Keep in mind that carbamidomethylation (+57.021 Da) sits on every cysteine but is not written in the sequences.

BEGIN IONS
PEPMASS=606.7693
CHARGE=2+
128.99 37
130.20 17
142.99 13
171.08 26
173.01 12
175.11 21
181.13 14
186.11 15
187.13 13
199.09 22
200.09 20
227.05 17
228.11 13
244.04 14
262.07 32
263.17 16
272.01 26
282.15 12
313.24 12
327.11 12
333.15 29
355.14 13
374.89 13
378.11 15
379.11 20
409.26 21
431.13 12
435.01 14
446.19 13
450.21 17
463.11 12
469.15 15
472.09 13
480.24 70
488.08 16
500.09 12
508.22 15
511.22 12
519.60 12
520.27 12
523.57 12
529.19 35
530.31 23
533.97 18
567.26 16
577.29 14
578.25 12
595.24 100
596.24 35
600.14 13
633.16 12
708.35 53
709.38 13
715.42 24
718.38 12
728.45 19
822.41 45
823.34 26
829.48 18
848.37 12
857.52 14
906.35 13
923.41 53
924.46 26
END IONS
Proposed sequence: ECTNLDFASR 0.99
Elemental formula: C49H77N15O19S; Theoretical neutral mass: 1211.5241 Da; Intensity explained: 43%; Bond coverage: 7 of 9; Organism: Trichodesmium erythraeum; Measured neutral mass: 1211.524 Da; Residues the ladder does not order: E1-C2, A8-S9
Assignments: 175.11: y1+, 262.07: a2+ or y2+, 272.01: b2-H2O+, 333.15: y3+, 480.24: y4+, 488.08: b4-NH3+, 577.29: y5-H2O+, 595.24: y5+, 596.24: y5+ 13C, 600.14: b5-H2O+, 708.35: y6+, 709.38: y6+ 13C, 822.41: y7+, 823.34: y7+ 13C, 923.41: y8+, 924.46: y8+ 13C

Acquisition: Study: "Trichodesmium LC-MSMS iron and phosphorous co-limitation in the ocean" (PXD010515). The sample derives from Trichodesmium erythraeum IMS101. Experimental condition: strain: IMS101. Cleaved with trypsin. Measured on Orbitrap Fusion. The fragment scans are low resolution (about ±0.5 m/z).